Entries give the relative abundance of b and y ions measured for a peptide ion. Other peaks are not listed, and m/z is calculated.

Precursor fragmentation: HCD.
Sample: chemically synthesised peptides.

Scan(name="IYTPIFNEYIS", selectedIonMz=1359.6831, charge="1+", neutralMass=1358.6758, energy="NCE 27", peaks={277.155: (18, "b2+"), 378.202: (24, "b3+"), 382.197: (3, "y3+"), 475.255: (17, "b4+"), 511.240: (2, "y4+"), 588.339: (31, "b5+"), 625.283: (5, "y5+"), 735.408: (42, "b6+"), 772.351: (15, "y6+"), 849.451: (42, "b7+"), 978.493: (100, "b8+"), 982.488: (97, "y8+"), 1083.536: (28, "y9+"), 1141.556: (65, "b9+"), 1254.641: (24, "b10+")})

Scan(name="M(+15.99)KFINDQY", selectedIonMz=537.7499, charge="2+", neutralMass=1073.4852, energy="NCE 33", peaks={182.081: (100, "y1+"), 276.138: (27, "b2+"), 310.140: (12, "y2+"), 383.184: (22, "b6++"), 423.206: (27, "b3+"), 536.290: (20, "b4+"), 539.210: (3, "y4+"), 650.333: (18, "b5+"), 765.360: (20, "b6+"), 893.419: (12, "b7+")})

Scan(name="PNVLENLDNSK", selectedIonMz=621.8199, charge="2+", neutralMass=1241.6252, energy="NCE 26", peaks={147.113: (6, "y1+"), 212.103: (100, "b2+"), 234.145: (9, "y2+"), 311.171: (85, "b3+"), 348.188: (15, "y3+"), 424.255: (21, "b4+"), 463.215: (15, "y4+"), 553.298: (12, "b5+"), 576.299: (9, "y5+"), 667.341: (3, "b6+"), 690.342: (30, "y6+"), 819.384: (48, "y7+"), 895.452: (6, "b8+"), 932.468: (61, "y8+"), 1031.537: (36, "y9+"), 1145.580: (18, "y10+")})

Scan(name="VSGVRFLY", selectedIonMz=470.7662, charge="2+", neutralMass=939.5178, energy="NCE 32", peaks={182.081: (17, "y1+"), 187.108: (11, "b2+"), 299.671: (4, "y4++"), 323.687: (4, "b6++"), 343.198: (6, "b4+"), 499.299: (6, "b5+"), 598.335: (40, "y4+"), 646.367: (9, "b6+"), 697.403: (2, "y5+"), 754.425: (60, "y6+"), 759.451: (9, "b7+"), 841.457: (100, "y7+")})

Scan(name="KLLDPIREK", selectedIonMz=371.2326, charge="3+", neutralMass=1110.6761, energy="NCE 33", peaks={147.113: (4, "y1+"), 242.186: (4, "b2+"), 321.700: (75, "y5++"), 355.270: (5, "b3+"), 432.257: (26, "y3+"), 470.297: (12, "b4+"), 545.341: (40, "y4+"), 642.393: (100, "y5+"), 757.420: (22, "y6+"), 870.504: (8, "y7+")})

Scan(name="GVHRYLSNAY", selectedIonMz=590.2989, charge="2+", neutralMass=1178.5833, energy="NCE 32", peaks={157.097: (5, "b2+"), 182.081: (61, "y1+"), 253.118: (30, "y2+"), 294.156: (12, "b3+"), 307.164: (10, "b5++"), 363.706: (24, "b6++"), 367.161: (3, "y3+"), 407.222: (27, "b7++"), 450.257: (32, "b4+"), 454.193: (3, "y4+"), 464.243: (100, "b8++"), 499.762: (61, "b9++"), 512.254: (15, "y8++"), 567.277: (2, "y5+"), 613.320: (14, "b5+"), 726.405: (31, "b6+"), 813.437: (13, "b7+"), 886.442: (12, "y7+"), 927.480: (38, "b8+"), 998.517: (17, "b9+"), 1023.501: (11, "y8+")})

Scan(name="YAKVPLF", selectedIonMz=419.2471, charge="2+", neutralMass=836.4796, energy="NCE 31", peaks={166.086: (100, "y1+"), 279.170: (13, "y2+"), 280.166: (12, "b5++"), 363.203: (19, "b3+"), 376.223: (92, "y3+"), 462.271: (86, "b4+"), 475.292: (9, "y4+"), 559.324: (31, "b5+"), 672.408: (13, "b6+"), 674.424: (12, "y6+")})

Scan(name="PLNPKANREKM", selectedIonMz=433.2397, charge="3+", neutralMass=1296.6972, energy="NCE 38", peaks={150.058: (13, "y1+"), 211.144: (34, "b2+"), 278.153: (12, "y2+"), 325.187: (20, "b3+"), 374.692: (2, "y6++"), 407.196: (1, "y3+"), 422.240: (8, "b4+"), 438.740: (23, "y7++"), 487.266: (72, "y8++"), 544.287: (12, "y9++"), 563.297: (4, "y4+"), 600.830: (3, "y10++"), 677.340: (21, "y5+"), 748.377: (100, "y6+"), 876.472: (29, "y7+"), 973.525: (33, "y8+")})

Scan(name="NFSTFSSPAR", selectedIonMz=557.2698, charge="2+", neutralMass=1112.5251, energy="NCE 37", peaks={175.119: (25, "y1+"), 246.156: (1, "y2+"), 262.119: (34, "b2+"), 343.209: (16, "y3+"), 349.151: (5, "b3+"), 383.198: (3, "y7++"), 430.241: (17, "y4+"), 500.248: (2, "y9++"), 517.273: (51, "y5+"), 664.341: (43, "y6+"), 765.389: (42, "y7+"), 852.421: (100, "y8+"), 999.489: (3, "y9+")})

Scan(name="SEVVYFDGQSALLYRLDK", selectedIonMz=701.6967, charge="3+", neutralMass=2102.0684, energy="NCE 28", peaks={147.113: (9, "y1+"), 217.082: (94, "b2+"), 262.140: (3, "y2+"), 316.150: (61, "b3+"), 375.224: (3, "y3+"), 415.219: (11, "b4+"), 531.325: (8, "y4+"), 539.816: (2, "y9++"), 578.282: (1, "b5+"), 632.356: (20, "y11++"), 689.870: (18, "y12++"), 694.388: (12, "y5+"), 725.350: (1, "b6+"), 763.404: (44, "y13++"), 807.472: (11, "y6+"), 844.936: (100, "y14++"), 894.470: (60, "y15++"), 920.556: (10, "y7+"), 944.004: (27, "y16++"), 991.594: (6, "y8+"), 1078.625: (12, "y9+"), 1206.684: (2, "y10+"), 1263.706: (8, "y11+"), 1378.733: (5, "y12+"), 1525.801: (3, "y13+")})